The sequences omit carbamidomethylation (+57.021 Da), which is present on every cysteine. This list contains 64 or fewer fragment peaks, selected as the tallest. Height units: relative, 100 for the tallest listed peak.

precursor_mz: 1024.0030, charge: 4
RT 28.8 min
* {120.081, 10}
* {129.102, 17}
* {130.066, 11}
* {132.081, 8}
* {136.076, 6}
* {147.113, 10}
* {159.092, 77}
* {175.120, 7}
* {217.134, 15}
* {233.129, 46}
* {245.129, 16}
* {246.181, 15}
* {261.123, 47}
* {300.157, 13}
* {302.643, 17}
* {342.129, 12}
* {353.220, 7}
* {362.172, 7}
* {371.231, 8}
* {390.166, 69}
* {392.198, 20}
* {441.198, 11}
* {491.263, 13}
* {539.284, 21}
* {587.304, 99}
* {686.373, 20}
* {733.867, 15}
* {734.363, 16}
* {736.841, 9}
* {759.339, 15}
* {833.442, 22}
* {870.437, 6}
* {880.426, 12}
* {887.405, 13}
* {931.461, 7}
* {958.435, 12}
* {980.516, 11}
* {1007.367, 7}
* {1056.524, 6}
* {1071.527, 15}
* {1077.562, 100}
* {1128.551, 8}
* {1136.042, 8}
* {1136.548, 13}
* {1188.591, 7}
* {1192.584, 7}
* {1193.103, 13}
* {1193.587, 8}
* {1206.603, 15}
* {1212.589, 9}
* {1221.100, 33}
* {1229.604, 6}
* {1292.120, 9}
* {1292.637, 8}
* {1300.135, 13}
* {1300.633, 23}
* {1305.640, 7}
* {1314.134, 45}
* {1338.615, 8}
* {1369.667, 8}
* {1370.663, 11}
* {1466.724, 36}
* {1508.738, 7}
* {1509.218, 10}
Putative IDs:
1. ANSYSVHGAALGTNEVEATRQNLGWPYEPFFVPEDVK	99%
Elemental formula: C185H270N48O58
Calculated monoisotopic mass: 4091.9654 Da
Precursor error: +4.3 ppm
Bonds covered: 20 of 36
Protein: transketolase (LOC100837200, I1H1V5)
Residues: 335-371
Observed mass: 4091.983 Da
Stretches of unproven order: A1-H7, G8-A9, N14-E15, V16-N22, P33-D35
Interpreted peaks: imm(F) 120.081 | y1-H2O 129.102 | imm(Y) 136.076 | y1 147.113 | imm(W) 159.092 | int(PY-CO) 233.129 | a3 245.129 | y2 246.181 | int(PY) 261.123 | int(VEA) 300.157 | int(PED) 342.129 | int(PYE) 390.166 | int(PFF) 392.198 | int(VPED) 441.198 | int(PFFV) 491.263 | y9²⁺ 539.284 | y5 587.304 | y6 686.373 | y12²⁺ 733.867 | y12²⁺ iso1 734.363 | b15²⁺ 736.841 | b7 759.339 | y7 833.442 | b9 887.405 | b10 958.435 | y8 980.516 | b11 1071.527 | y9 1077.562 | b12 1128.551 | b22²⁺ 1136.042 | b31³⁺ 1136.548 | y10-H2O 1188.591 | b23²⁺ 1192.584 | y10 1206.603 | b24²⁺ 1221.100 | b13 1229.604 | b25-NH3²⁺ 1305.640 | b25²⁺ 1314.134 | y11 1369.667 | y11 iso1 1370.663 | y12 1466.724

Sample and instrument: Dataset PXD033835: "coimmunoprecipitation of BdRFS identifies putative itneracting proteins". Source organism: Brachypodium distachyon. The sample: material: leaf; health: healthy; extract: co-immunoprecipitation eluate, in-gel trypsin digest. Proteolysis was carried out with trypsin. Measured on Q Exactive HF (HCD).